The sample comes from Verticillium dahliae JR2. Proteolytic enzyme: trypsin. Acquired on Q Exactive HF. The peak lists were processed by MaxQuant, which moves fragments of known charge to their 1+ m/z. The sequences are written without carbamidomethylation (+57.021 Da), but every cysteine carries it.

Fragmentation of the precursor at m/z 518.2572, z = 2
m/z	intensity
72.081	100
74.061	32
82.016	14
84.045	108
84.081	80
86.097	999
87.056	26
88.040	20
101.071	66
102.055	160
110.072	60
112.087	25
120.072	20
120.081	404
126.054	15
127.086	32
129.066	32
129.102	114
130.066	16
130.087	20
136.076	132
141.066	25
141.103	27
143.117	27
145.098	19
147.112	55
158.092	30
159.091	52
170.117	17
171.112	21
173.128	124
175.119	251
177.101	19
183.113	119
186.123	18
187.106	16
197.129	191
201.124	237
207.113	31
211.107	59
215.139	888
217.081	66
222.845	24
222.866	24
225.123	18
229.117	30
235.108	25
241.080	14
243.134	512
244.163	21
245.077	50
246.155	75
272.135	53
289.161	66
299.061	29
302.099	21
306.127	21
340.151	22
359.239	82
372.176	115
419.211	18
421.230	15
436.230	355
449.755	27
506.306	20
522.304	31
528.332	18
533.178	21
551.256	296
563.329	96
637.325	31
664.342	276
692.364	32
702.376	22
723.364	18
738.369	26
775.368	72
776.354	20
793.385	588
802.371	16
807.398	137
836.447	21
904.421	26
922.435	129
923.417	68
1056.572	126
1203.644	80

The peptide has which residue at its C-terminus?
Arginine, symbol R.

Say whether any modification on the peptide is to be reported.
No, none to report.

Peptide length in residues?
Number of residues: 8.

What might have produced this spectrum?
LEEIDFNR (prob. 0.99)

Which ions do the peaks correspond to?
84.045: imm. E-H2O
86.097: imm. L/I
87.056: imm. N
88.040: imm. D
102.055: imm. E
112.087: imm. R-NH3
120.081: imm. F
158.092: y1-NH3
175.119: y1
201.124: int(ID-CO)
215.139: a2
225.123: b2-H2O
229.117: int(ID)
243.134: b2
272.135: y2-NH3
289.161: y2
372.176: b3
436.230: y3
551.256: y4
664.342: y5
775.368: y6-H2O
776.354: y6-NH3
793.385: y6
904.421: y7-H2O
922.435: y7

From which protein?
Eukaryotic translation initiation factor 3 subunit D (VDGE_03213, A0A444RJ88), residues 194 to 201; it is shared, with other genes numbering 1.